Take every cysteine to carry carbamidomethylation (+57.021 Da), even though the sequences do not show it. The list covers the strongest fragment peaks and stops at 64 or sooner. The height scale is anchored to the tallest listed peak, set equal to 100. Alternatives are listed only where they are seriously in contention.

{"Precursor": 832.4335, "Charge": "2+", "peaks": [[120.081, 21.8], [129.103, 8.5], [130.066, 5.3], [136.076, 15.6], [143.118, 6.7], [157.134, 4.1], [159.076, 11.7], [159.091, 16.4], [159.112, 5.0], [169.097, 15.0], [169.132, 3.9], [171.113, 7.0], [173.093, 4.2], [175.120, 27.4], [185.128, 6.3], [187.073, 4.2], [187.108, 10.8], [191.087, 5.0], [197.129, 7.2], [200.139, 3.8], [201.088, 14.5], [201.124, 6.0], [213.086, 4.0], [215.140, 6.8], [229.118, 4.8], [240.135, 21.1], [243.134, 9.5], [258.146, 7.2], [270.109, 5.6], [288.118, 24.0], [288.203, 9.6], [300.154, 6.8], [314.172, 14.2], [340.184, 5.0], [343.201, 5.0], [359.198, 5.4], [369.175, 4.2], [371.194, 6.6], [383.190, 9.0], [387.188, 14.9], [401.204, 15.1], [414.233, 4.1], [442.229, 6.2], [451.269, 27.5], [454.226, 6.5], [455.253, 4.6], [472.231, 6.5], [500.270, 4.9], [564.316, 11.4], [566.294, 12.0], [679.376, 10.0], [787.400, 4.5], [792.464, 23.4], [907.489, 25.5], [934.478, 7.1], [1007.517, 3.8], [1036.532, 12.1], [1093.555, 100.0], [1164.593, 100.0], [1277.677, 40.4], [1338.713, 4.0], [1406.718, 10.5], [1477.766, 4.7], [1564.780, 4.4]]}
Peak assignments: 136.08 imm. Y; 157.13 int LA-CO; 159.08 int SA; 159.11 a(2); 169.10 b(2)-H2O; 173.09 int AE-CO; 175.12 y(1); 185.13 int LA; 187.07 int GE; 187.11 b(2); 201.09 int AE; 201.12 int DL-CO; 215.14 int EL-CO; 229.12 int DL; 240.14 b(3)-H2O; 243.13 int EL; 258.15 b(3); 270.11 int SAE-H2O; 288.12 int SAE; 288.20 y(2); 314.17 int AEL; 369.18 b(4)-H2O; 371.19 int ELAG; 387.19 b(4); 401.20 int SAEL; 451.27 y(3); 500.27 b(5); 566.29 y(4); 679.38 y(5); 792.46 y(6); 907.49 y(7); 1036.53 y(8); 1093.56 y(9); 1164.59 y(10); 1277.68 y(11); 1406.72 y(12); 1477.77 y(13); 1564.78 y(14)
Proposed sequence: VSAELAGEDLLDYLR
Posterior probability: 0.99
Mods: none; Calculated monoisotopic mass: 1662.8465 Da; Error: +3.6 ppm; Explained intensity: 78%; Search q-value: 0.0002; Organism: Streptomyces rimosus

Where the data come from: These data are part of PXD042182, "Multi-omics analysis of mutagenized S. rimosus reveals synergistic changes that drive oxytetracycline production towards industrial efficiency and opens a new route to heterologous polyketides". Material from Streptomyces rimosus subsp. rimosus was analysed. Sample conditions: material: cells. Enzymatic digestion was performed using trypsin. Instrument | Q Exactive HF. Note that fragments of known charge are reported as if singly charged.